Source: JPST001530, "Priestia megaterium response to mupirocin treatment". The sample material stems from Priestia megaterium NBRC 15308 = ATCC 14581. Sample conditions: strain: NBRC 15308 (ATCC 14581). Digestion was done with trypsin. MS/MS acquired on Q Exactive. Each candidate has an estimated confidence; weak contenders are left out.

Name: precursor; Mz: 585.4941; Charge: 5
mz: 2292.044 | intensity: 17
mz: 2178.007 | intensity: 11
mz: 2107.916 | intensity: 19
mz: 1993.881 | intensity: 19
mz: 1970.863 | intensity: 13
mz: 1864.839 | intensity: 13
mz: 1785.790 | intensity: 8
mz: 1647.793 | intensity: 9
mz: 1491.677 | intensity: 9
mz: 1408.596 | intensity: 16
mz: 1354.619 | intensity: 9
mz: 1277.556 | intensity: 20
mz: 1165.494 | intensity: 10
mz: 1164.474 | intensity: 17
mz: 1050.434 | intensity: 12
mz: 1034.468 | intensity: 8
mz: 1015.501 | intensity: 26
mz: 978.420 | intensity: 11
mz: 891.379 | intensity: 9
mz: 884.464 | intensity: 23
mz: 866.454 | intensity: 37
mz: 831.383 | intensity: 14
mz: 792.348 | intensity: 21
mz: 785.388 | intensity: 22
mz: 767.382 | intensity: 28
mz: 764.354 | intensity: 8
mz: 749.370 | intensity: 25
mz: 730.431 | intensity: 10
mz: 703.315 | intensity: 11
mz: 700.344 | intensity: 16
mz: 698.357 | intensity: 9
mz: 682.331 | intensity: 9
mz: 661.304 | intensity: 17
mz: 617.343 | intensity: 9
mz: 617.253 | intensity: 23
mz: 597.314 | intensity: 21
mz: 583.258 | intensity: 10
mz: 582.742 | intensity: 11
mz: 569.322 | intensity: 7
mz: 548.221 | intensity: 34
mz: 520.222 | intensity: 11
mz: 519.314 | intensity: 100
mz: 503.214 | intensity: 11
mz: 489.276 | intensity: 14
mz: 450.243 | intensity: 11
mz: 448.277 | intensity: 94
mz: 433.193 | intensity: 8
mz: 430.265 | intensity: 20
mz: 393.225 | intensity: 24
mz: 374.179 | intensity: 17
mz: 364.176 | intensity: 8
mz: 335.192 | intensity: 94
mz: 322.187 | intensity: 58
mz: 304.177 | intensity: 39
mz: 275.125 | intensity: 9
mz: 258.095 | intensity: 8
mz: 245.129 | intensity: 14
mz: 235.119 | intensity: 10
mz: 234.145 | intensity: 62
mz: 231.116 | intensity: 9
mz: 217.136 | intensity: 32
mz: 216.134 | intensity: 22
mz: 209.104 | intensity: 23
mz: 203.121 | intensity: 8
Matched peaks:
* 234.145 = y(2)
* 335.192 = y(3)
* 448.277 = y(4)
* 519.314 = y(5)
* 322.187 = b(3)
* 393.225 = b(4)
* 450.243 = b(5)
* 597.314 = b(6)
* 698.357 = b(7)
* 785.388 = b(8)
* 884.464 = b(9)
* 1015.501 = b(10)
* 2178.007 = b(20)
* 2292.044 = b(21)
* 216.134 = y(2)-H2O
* 430.265 = y(4)-H2O
* 304.177 = b(3)-H2O
* 767.382 = b(8)-H2O
* 866.454 = b(9)-H2O
* 569.322 = a(6)
* 203.121 = internal-VM-CO
* 209.104 = internal-HA
* 231.116 = internal-VM
* 235.119 = internal-HP
* 245.129 = internal-PF
* 275.125 = internal-HH
* 433.193 = internal-ASHH
* 503.214 = internal-PFEE
* 617.253 = internal-PFEEN
Possible sequences:
  AIHAGFTSVMIDASHHPFEENIAITSK, near certain, 99%
Molecular formula: C130H199N35O40S; Calculated monoisotopic mass: 2922.4334 Da; Mass error: +0.2 ppm; Protein match: Fructose-1,6-bisphosphate aldolase, class II (fba, A0A0B6ASR3); Organism: Priestia megaterium